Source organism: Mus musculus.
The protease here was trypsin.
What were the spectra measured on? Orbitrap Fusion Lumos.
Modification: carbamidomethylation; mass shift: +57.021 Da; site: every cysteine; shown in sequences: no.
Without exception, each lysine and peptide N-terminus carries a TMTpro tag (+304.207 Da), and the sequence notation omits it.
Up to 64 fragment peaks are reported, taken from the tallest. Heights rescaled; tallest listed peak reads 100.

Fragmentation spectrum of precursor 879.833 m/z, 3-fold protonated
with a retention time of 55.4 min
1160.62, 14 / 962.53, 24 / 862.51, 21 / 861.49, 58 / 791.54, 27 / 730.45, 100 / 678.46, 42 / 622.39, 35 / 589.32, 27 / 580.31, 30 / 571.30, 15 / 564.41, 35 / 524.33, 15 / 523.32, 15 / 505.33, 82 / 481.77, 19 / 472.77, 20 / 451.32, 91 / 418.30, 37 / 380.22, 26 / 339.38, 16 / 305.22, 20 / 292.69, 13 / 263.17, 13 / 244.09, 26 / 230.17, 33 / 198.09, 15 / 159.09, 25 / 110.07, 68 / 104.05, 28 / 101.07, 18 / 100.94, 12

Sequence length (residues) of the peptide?
18 residues in total.

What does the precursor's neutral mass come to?
M = (m/z − 1.00728) × 3 = 2636.477 Da.

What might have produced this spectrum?
LSPQMTQSLLENEALNLK
P(correct): 99%

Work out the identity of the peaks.
b4 = 730.45, y1 = 451.32, b2 = 505.33, b5 = 861.49, y3 = 678.46, b1 = 418.30, y2 = 564.41, Imm-M = 104.05, y4 = 791.54, int(EN) = 244.09, b6 = 962.53, intact tag = 305.22, Imm-Q = 101.07

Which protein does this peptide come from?
Netrin receptor UNC5C (Unc5c, O08747), residues 501 to 518.

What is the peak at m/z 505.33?
The peak at m/z 505.33 is b2: the first 2 residues (LS), charge 1+.

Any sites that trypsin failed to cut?
No missed sites.